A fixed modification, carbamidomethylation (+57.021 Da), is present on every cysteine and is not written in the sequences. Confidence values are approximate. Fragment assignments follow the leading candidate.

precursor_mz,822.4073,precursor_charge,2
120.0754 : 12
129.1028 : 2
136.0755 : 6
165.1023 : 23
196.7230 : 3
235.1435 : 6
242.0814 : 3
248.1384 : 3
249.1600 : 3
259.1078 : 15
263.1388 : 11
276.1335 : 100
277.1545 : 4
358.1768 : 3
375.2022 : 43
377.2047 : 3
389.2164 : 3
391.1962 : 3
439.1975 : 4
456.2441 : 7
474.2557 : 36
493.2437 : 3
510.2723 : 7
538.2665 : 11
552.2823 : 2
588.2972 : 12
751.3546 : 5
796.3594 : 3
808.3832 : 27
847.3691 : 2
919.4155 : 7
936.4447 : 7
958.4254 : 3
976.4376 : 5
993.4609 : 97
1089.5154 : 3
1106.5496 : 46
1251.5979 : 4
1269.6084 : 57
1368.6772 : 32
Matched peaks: 129.10 [y1-18], 136.08 [immonium Y], 235.14 [int(VY-28)], 248.14 [a2], 249.16 [int(YI-28)], 259.11 [b2-17], 263.14 [int(VY)], 276.13 [b2], 277.15 [int(YI)], 358.18 [b3-17], 375.20 [b3], 377.20 [y3], 391.20 [int(QVY)], 456.24 [y4-18], 474.26 [y4], 510.27 [a4], 538.27 [b4], 588.30 [y5], 751.35 [y6], 808.38 [y7], 919.42 [y8-17], 936.44 [y8], 976.44 [y9-17], 993.46 [y9], 1089.52 [y10-17], 1106.55 [y10], 1251.60 [y11-18], 1269.61 [y11]
Peptide: FQVYIGQGYNPTEK
P(correct): 99%
Mass error: +0.6 ppm
Matched intensity: 85%
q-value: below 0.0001

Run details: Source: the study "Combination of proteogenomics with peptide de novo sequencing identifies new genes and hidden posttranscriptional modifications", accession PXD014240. Sampled organism(s): Sordaria macrospora. Conditions of this sample: strain: R19027 (wild type); genotype: wild type; genome: PRJNA391581; material: mycelium; time: 7 days; medium: BMM liquid medium; method: trypsin digestion, pH 8. Enzyme used for proteolysis: trypsin.